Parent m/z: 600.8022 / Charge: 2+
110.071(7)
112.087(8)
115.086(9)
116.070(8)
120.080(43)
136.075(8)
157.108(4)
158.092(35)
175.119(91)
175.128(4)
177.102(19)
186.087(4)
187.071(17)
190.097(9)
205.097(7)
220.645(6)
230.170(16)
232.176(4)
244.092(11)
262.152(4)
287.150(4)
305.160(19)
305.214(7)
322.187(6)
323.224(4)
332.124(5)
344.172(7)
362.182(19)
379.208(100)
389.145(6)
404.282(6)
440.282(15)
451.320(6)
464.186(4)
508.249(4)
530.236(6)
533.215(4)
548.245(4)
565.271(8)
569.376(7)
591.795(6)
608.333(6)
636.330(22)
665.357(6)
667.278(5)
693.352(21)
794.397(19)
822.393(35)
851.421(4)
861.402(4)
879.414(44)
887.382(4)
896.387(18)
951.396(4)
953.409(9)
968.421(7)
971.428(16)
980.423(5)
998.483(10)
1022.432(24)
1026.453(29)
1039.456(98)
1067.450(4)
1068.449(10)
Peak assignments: 175.119 is y1; 322.187 is y2; 379.208 is y3; 508.249 is y4; 565.271 is y5; 636.330 is b3; 693.352 is b4; 822.393 is b5; 879.414 is b6; 157.108 is y1-18; 158.092 is y1-17; 305.160 is y2-17; 362.182 is y3-17; 548.245 is y5-17; 861.402 is b6-18; 608.333 is a3; 665.357 is a4; 794.397 is a5; 851.421 is a6; 591.795 is p-18^2; 177.102 is int. GF-28; 187.071 is int. GE; 205.097 is int. GF; 244.092 is int. GEG; 112.087 is immonium R-17; 120.080 is immonium F; 136.075 is immonium Y; 305.214 is intact tag
Sequence: (+304.21)-Q(-17.03)GYGEGFR
Certainty: 70%
Could also be: none
Precursor neutral mass: 1199.590 Da

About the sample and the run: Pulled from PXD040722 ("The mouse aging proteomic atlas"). Sample: Mus musculus. Sample details: strain: C57BL/6J; genotype: wild type; mixed in run: ages 6, 15, 24 and 30 months. Digestion of the proteins employed trypsin. Instrument of acquisition: Orbitrap Fusion Lumos.